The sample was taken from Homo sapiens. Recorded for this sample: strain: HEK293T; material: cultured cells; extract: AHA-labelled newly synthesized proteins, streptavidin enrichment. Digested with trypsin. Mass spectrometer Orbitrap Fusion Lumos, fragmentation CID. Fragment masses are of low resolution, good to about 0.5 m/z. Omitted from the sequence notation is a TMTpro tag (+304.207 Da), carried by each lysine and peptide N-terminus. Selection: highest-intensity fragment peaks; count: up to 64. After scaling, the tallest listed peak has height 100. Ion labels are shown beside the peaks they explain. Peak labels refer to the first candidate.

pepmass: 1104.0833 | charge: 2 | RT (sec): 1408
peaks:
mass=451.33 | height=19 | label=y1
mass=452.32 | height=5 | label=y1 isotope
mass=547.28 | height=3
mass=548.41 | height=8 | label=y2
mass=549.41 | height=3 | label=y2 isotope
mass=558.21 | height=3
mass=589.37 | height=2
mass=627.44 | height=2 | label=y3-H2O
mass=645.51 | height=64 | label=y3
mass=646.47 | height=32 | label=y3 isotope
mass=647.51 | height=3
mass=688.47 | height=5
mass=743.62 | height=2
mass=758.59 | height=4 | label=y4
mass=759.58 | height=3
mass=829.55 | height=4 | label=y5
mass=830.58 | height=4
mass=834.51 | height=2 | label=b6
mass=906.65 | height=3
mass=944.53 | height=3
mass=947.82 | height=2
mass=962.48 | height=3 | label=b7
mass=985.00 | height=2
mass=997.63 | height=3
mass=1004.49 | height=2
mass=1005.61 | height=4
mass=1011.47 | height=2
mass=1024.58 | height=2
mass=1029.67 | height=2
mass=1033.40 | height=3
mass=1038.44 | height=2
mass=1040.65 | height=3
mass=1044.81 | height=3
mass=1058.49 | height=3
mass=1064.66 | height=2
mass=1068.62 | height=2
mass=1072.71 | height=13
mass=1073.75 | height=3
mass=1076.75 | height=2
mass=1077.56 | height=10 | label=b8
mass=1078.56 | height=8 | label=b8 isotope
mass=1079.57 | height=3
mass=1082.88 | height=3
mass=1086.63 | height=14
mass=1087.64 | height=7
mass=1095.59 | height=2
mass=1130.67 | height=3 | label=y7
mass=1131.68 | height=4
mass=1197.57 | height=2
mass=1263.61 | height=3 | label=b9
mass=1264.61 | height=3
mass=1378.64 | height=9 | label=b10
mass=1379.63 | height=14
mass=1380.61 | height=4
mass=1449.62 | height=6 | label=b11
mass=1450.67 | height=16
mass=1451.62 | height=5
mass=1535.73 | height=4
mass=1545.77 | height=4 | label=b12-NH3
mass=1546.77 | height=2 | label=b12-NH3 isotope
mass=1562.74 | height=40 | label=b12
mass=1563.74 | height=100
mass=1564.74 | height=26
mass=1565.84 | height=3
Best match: SGGEQAQDWDALPPK
Est. probability: 99%
Molecular formula: C85[13C]14H153N21[15N]4O31 | Mass error: +0.2 ppm | Bonds covered: 9 of 14 | Protein: Ribosomal RNA small subunit methyltransferase NEP1 (EMG1, Q92979) | Protein's organism: Homo sapiens